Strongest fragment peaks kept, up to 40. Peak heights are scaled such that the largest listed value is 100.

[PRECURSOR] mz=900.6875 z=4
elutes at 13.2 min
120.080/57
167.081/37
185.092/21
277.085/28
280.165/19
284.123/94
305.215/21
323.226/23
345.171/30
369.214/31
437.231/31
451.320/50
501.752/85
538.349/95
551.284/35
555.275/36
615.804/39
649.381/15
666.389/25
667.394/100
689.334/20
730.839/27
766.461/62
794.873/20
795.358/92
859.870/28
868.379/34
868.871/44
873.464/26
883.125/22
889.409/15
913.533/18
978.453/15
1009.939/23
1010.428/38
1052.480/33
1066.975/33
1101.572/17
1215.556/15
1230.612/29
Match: [TMTpro]-SHC[Carbamidomethyl]IAEVEN[Deamidated]DEM[Oxidation]PADLPSLAADFVESK[TMTpro]
Estimated confidence: high, 90%
Modified residues: a TMTpro tag on the N-terminus, carbamidomethylation on C3, deamidation on N9, oxidation on M12 and a TMTpro tag on K27 | Monoisotopic mass: 3598.7304 Da | Error: -2.6 ppm | Matched intensity: 85% | Backbone bonds with an ion: 16 of 26 | Source protein: Albumin (ALB, P02768) | Observed mass: 3598.721 Da | Stretches of unproven order: S1-C3, I4-A5, N9-D10, P13-D15, P17-L19, A20-D22
Fragment assignments:
* 120.080 = Imm-F
* 167.081 = internal-PS-H2O
* 185.092 = internal-PS
* 277.085 = internal-EM[Oxidation]
* 284.123 = internal-PAD
* 305.215 = intact tag
* 345.171 = b3^2+
* 369.214 = internal-PSLA
* 437.231 = b5^2+
* 451.320 = y1
* 501.752 = b6^2+
* 538.349 = y2
* 551.284 = b7^2+
* 555.275 = internal-PSLAAD
* 615.804 = b8^2+
* 649.381 = y3-H2O
* 667.394 = y3
* 689.334 = b3
* 730.839 = b10^2+
* 766.461 = y4
* 795.358 = b11^2+
* 859.870 = b12-H2O^2+
* 868.871 = b12^2+
* 873.464 = b5
* 913.533 = y5
* 1010.428 = b15^2+
* 1066.975 = b16^2+
* 1101.572 = b7
* 1215.556 = b19^2+
* 1230.612 = b8

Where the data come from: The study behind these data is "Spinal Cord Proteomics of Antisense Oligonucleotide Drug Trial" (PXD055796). The sample was obtained from Homo sapiens. Recorded for this sample: run type: fraction series; material: spinal cord tissue; extract: high-pH reversed-phase peptide fraction; fraction: 54. Digestion protease: trypsin. Data were collected with HCD fragmentation on Orbitrap Astral.